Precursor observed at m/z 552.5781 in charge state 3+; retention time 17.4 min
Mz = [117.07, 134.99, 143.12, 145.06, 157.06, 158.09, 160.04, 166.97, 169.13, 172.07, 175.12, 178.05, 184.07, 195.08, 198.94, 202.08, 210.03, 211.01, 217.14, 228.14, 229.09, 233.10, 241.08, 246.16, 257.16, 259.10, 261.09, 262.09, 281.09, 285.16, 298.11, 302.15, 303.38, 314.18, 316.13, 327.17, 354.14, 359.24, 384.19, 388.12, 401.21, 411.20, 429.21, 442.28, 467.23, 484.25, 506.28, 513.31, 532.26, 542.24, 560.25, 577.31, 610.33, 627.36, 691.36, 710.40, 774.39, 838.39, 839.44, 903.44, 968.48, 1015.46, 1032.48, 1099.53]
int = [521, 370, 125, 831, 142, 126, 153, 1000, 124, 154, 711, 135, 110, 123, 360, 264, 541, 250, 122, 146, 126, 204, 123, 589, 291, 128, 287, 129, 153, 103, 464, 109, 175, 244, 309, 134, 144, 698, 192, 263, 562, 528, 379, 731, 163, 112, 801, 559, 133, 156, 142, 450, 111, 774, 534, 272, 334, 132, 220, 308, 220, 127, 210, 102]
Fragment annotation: y1 175.12, y2 246.16, y3 359.24, y4 506.28, y5 577.31, y6 691.36, y7 838.39, b2 145.06, b3 202.08, b5 316.13, b6 429.21, b7 560.25, y1-NH3 158.09, y4-CH4SO 442.28, y5-CH4SO 513.31, y6-CH4SO 627.36, y7-CH4SO 774.39, y8-CH4SO 903.44, y9-CH4SO 1032.48, b3-H2O 184.07, b5-H2O 298.11, b6-H2O 411.20, b7-H2O 542.24, a2 117.07, a6 401.21, a7 532.26, internal GGG 172.07, internal GGL 228.14, internal GGGG 229.09, internal ME-CO 233.10, internal ME 261.09, internal M(ox)N 262.09, internal GGGL 285.16
Rank 1: SGGGGLMEEM(ox)NAM(ox)LAR
Chance of being right: 0.99
Not ruled out: -
Calculated mass: 1654.7113 Da; Precursor error: +0.7 ppm; Cleavages seen: 12 of 15; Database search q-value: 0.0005; Source protein: Vasodilator-stimulated phosphoprotein (VASP, P50552); Position in protein: 258-273; Taxon: Homo sapiens

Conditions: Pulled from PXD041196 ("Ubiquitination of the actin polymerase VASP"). Taxonomy: Homo sapiens. Cleaved with trypsin. Spectra were recorded on Q Exactive HF using HCD fragmentation.